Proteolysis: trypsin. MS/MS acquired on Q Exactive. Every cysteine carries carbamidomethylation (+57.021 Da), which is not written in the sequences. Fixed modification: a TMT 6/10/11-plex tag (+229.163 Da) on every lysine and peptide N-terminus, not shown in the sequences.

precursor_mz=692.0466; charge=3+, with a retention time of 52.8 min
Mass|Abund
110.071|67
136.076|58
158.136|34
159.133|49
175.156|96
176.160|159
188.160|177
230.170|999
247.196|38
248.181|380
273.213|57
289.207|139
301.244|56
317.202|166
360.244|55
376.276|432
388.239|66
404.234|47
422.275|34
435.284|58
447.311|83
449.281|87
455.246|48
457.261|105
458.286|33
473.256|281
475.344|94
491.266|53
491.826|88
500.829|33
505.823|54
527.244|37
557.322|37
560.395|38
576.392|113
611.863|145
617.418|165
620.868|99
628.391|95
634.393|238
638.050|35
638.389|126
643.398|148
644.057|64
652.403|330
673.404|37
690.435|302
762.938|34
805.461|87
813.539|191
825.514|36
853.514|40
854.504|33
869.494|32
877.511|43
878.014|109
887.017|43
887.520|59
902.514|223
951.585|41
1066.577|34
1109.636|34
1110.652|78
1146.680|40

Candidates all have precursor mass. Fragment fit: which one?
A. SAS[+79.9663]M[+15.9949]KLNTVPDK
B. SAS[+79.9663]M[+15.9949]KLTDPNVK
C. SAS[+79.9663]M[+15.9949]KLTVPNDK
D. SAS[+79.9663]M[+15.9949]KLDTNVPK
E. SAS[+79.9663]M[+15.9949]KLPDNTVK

Option: E; peptide: SAS[+79.9663]M[+15.9949]KLPDNTVK. Matched b and y fragment ions: 4 for A, 5 for B, 4 for C, 4 for D and 8 for E.

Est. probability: 99%
Ion assignments: 230.170 (intact tag), 376.276 (y1), 690.435 (y4), 902.514 (y6), 317.202 (b1), 289.207 (a1), 576.392 (y3), 457.261 (b3-H3PO4), 475.344 (y2), 805.461 (y5), 388.239 (b2), 360.244 (a2), 527.244 (a3), 673.404 (y4-NH3)